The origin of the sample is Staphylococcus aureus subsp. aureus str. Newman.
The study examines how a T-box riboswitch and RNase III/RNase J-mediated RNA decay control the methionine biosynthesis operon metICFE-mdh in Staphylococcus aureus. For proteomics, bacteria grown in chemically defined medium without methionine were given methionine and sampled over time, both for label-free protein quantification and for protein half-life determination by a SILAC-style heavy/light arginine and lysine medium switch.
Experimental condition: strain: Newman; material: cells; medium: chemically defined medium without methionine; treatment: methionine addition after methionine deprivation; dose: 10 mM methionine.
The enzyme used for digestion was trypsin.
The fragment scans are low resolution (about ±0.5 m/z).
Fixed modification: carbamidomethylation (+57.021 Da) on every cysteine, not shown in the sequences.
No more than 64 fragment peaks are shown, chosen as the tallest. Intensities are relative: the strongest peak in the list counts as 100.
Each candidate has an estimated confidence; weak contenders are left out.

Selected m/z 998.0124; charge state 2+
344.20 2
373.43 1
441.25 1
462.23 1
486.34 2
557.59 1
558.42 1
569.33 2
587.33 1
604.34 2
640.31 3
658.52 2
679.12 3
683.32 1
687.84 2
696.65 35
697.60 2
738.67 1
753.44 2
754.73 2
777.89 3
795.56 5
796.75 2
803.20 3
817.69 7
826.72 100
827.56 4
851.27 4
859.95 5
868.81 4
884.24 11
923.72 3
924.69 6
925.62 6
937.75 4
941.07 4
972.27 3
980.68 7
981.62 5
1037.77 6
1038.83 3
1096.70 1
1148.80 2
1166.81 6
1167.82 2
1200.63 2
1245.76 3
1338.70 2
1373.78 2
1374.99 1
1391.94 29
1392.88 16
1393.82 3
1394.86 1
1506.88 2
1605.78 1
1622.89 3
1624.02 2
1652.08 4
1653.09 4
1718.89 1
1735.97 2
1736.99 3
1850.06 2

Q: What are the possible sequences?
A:
  NNDPYPQELEHTALLIK | 0.99

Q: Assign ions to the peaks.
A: 373.43 -> y3 +LIK, 658.52 -> y6 +TAL, 795.56 -> y7 +H, 924.69 -> y8 +E, 1037.77 -> y9 +L, 1166.81 -> y10 +E, 1391.94 -> y12 +PQ, 696.65 -> y12++, 1652.08 -> y14 +PY, 826.72 -> y14++, 884.24 -> y15++ +D, 941.07 -> y16++ +N, 344.20 -> b3 +NND, 441.25 -> b4 +P, 604.34 -> b5 +Y, 1200.63 -> b10, 1622.89 -> b14, 1735.97 -> b15 +L, 1148.80 -> y10-H2O, 817.69 -> y14-H2O++, 587.33 -> b5-NH3, 1718.89 -> b15-NH3, 796.75 -> y7 isotope, 1038.83 -> y9 isotope, 1167.82 -> y10 isotope, 1392.88 -> y12 isotope, 1624.02 -> b14 isotope, 1653.09 -> y14 isotope